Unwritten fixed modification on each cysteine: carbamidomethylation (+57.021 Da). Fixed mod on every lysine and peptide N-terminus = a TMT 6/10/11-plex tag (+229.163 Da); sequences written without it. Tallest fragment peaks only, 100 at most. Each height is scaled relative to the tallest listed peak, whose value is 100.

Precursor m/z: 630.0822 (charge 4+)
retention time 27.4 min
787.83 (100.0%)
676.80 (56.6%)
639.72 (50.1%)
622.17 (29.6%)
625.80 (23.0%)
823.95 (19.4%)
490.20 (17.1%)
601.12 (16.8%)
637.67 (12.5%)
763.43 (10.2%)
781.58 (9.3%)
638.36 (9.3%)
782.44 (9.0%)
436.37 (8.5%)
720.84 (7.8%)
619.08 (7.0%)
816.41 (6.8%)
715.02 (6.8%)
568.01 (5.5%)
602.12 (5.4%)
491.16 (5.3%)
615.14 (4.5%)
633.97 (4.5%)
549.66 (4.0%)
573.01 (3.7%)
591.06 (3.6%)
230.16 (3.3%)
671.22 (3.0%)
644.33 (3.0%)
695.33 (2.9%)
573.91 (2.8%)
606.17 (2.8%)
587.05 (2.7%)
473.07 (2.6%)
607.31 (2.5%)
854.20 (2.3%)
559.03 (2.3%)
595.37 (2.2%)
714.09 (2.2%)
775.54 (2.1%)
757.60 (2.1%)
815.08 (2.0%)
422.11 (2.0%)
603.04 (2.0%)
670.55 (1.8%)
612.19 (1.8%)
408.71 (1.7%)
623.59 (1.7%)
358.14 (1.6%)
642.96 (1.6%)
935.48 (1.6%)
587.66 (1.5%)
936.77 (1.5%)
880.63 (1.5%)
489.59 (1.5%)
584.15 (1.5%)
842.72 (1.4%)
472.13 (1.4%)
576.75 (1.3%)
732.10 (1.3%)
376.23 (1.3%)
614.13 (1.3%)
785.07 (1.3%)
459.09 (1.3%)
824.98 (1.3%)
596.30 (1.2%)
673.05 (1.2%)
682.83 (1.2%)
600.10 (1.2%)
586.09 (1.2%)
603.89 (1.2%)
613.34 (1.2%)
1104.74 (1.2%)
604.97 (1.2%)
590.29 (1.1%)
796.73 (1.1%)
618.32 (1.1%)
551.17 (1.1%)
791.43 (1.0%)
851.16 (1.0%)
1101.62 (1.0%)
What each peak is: 490.20 is y2, 816.41 is y5, 637.67 is y7++, 695.33 is y8++, 775.54 is y9++, 823.95 is y10++, 639.72 is y12+++, 601.12 is b3, 436.37 is b5++, 622.17 is b8++, 676.80 is b13+++, 473.07 is y2-NH3, 625.80 is precursor-H2O++++, 491.16 is y2 13C, 602.12 is b3 13C
What it could be:
- QNENRPCDTKPNDNK [0.99]
Elemental formula: C95[13C]12H176N29[15N]3O35S; Calculated monoisotopic mass: 2516.3010 Da; Mass error: -0.5 ppm; Intensity explained: 49%; Backbone bonds with an ion: 7 of 14; Measured neutral mass: 2516.300 Da

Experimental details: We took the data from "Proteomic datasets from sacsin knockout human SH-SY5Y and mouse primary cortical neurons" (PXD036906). The sample analysed here came from Mus musculus. The proteins were cleaved with trypsin. Fragmentation method: CID. Fragment masses are of low resolution, good to about 0.5 m/z.